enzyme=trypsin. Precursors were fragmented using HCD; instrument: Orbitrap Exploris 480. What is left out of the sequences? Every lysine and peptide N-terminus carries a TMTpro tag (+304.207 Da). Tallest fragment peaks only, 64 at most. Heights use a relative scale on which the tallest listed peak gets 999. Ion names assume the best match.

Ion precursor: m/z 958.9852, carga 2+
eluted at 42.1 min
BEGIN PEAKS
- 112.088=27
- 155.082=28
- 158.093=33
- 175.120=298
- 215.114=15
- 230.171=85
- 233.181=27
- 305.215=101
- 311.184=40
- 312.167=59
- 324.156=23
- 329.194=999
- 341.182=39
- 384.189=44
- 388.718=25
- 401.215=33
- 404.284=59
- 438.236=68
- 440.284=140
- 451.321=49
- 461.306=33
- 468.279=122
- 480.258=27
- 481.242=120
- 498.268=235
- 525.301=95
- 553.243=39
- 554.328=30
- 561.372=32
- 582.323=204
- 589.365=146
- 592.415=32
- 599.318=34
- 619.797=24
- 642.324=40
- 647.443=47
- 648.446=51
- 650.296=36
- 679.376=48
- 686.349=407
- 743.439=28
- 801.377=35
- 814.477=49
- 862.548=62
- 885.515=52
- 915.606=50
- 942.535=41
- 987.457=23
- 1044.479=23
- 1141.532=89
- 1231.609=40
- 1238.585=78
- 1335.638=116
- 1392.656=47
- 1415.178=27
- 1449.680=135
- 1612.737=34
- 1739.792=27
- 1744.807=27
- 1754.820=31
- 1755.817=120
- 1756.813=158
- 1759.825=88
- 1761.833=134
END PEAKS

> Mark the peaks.
112.09 imm R-NH3, 155.08 internal GP, 158.09 y1-NH3, 175.12 y1, 305.22 cleaved tag, 324.16 internal PPE, 384.19 y3-NH3, 401.22 y3, 440.28 a1, 468.28 b1, 480.26 y4-H2O, 481.24 y4-NH3, 498.27 y4, 525.30 b2, 553.24 internal PPGWD, 554.33 a3, 582.32 b3, 599.32 y5, 619.80 y11++, 650.30 internal PPPGWD, 679.38 b4, 686.35 y6, 801.38 y7, 987.46 y8, 1044.48 y9, 1141.53 y10, 1231.61 b9, 1238.59 y11, 1335.64 y12, 1392.66 y13, 1449.68 y14

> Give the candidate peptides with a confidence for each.
YGGPPPGWDSTPPER, 99%

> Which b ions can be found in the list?
b1, b2, b3, b4 and b9.

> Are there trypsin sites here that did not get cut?
No missed cleavages.